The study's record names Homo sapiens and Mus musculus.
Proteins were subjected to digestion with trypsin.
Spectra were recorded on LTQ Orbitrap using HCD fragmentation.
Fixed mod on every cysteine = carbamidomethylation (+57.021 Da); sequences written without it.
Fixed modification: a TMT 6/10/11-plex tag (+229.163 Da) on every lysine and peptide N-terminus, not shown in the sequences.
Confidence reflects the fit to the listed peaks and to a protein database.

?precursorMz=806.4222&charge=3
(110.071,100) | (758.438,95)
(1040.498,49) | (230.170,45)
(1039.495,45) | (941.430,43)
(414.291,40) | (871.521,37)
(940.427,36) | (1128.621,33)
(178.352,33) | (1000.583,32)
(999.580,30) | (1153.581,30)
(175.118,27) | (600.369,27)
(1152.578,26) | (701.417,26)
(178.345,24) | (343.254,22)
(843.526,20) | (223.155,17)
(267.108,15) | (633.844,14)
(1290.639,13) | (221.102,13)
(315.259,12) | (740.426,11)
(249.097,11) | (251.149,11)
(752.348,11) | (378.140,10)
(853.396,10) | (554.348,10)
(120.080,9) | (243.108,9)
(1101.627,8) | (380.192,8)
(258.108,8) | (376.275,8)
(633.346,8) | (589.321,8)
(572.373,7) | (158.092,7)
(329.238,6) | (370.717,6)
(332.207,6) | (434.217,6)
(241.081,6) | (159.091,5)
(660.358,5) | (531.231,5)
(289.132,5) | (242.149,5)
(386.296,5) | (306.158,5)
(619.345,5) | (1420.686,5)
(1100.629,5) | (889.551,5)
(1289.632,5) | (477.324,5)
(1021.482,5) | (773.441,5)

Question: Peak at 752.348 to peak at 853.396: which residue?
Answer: The match is threonine (T): gap 101.048, residue mass 101.048.

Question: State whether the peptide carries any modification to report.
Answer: Negative.

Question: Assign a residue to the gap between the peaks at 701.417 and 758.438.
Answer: They sit 57.021 apart, and that matches glycine (G) (residue mass 57.021).

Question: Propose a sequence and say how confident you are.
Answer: LAWTGIQEHLVSTGFNQMR
Probability correct: 0.99

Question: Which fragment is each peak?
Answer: Imm-H at 110.07 | b5 at 758.44 | y9 isotope at 1040.50 | tag ion at 230.17 | y9 at 1039.50 | b2 at 414.29 | b6 at 871.52 | y8 at 940.43 | b8 at 1128.62 | b7 isotope at 1000.58 | b7 at 999.58 | y10 isotope at 1153.58 | y1 at 175.12 | b3 at 600.37 | y10 at 1152.58 | b4 at 701.42 | b1 at 343.25 | a6 at 843.53 | int HL-CO at 223.16 | int EH at 267.11 | a1 at 315.26 | b5-H2O at 740.43 | int EH-H2O at 249.10 | int HL at 251.15 | y6 at 752.35 | y7 at 853.40 | Imm-F at 120.08 | int NQ at 243.11 | int EHL at 380.19 | int QE at 258.11 | b9^2+ at 633.35 | a3 at 572.37 | y1-NH3 at 158.09 | y3 at 434.22 | Imm-W at 159.09 | y4-NH3 at 531.23 | y2-NH3 at 289.13 | int IQ at 242.15 | a2 at 386.30 | y2 at 306.16 | a8 at 1100.63 | y11 at 1289.63 | y9-H2O at 1021.48

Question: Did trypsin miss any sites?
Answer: No.